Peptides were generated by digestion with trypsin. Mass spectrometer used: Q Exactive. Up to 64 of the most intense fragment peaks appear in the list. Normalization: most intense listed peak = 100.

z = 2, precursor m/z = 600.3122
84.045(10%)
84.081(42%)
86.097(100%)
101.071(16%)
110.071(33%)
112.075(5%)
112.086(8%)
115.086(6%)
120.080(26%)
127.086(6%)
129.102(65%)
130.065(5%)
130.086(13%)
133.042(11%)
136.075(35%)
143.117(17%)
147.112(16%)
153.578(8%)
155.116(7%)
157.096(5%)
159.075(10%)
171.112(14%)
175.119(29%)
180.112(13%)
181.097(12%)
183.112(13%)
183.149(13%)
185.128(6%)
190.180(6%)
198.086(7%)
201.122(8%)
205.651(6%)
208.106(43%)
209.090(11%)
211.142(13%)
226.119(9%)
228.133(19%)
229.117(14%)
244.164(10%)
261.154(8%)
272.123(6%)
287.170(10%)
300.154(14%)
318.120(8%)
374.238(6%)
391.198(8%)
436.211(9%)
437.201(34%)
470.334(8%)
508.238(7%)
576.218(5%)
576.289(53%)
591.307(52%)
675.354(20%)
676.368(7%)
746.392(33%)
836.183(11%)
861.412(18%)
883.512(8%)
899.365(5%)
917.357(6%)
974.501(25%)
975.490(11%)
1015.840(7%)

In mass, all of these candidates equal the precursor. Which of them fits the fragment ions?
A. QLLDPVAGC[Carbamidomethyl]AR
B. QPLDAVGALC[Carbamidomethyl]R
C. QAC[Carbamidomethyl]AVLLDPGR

B, namely QPLDAVGALC[Carbamidomethyl]R.

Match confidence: almost certain
Ion assignments:
| m/z | ion |
|---|---|
| 86.097 | imm L/I |
| 129.102 | int VG-CO |
| 576.289 | y5 |
| 591.307 | parent-H2O^2 |
| 208.106 | b2-H2O |
| 437.201 | b4-NH3 |
| 746.392 | y7 |
| 175.119 | y1 |
| 974.501 | y9 |
| 675.354 | y6 |
| 228.133 | int AVG |
| 861.412 | y8 |
| 143.117 | int AV-CO |
| 101.071 | a1 |
| 229.117 | int LD |
| 171.112 | int AV |
| 300.154 | int LDA |
| 211.142 | int PL |
| 183.149 | int PL-CO |
| 133.042 | imm C(cam) |
| 209.090 | b2-NH3 |
| 84.045 | imm Q-NH3 |
| 226.119 | b2 |
| 436.211 | b4-H2O |
| 318.120 | y2-NH3 |
| 201.122 | int LD-CO |
| 112.086 | imm R-NH3 |
| 508.238 | b5-NH3 |
| 185.128 | int AL |
| 157.096 | int VG |